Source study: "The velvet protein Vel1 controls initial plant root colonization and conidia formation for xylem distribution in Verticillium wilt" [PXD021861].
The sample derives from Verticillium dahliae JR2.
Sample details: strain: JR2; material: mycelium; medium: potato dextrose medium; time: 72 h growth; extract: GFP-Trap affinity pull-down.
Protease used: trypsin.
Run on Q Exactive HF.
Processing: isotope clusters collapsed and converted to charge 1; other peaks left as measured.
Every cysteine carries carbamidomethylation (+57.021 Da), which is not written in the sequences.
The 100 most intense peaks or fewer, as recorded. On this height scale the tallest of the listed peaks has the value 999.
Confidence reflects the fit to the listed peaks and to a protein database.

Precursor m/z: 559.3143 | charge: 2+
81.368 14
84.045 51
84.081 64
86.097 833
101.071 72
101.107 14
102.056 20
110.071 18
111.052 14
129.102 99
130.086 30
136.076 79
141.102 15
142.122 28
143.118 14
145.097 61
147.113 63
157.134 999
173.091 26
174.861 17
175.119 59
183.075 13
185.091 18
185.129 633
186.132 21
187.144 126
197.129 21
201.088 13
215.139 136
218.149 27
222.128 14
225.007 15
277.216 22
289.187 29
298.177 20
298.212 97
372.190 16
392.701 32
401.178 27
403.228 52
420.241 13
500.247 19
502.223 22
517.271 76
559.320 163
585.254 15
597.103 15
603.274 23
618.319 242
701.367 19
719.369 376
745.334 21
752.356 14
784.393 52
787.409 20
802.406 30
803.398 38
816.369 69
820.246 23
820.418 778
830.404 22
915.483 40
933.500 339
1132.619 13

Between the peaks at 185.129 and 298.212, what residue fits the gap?
The spacing of 113.083 matches leucine or isoleucine (L/I), whose residue mass is 113.084.

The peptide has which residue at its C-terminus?
K (lysine).

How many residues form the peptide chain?
Peptide length = 11 residues.

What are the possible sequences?
AIITTTNNAAK - high

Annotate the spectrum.
84.08: immonium K-NH3
86.10: immonium L/I
101.11: immonium K
129.10: y1-H2O
130.09: y1-NH3
147.11: y1
157.13: a2
185.13: b2
186.13: b2 iso1
187.14: internal IT-CO
197.13: internal IT-H2O
215.14: internal IT
218.15: y2
289.19: y3
298.21: b3
401.18: internal TNNA
403.23: y4
500.25: y5-NH3
517.27: y5
618.32: y6
719.37: y7
802.41: y8-H2O
803.40: y8-NH3
820.42: y8
915.48: y9-H2O
933.50: y9

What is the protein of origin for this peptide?
Altered inheritance of mitochondria protein 41 (AIM41, A0AA45AS33), residues 69 to 79.

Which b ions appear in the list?
b2 and b3.

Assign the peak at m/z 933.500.
m/z 933.500 is labelled y9, which refers to the last 9 residues (ITTTNNAAK), charge 1+.

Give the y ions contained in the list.
y1, y2, y3, y4, y5, y6, y7, y8 and y9.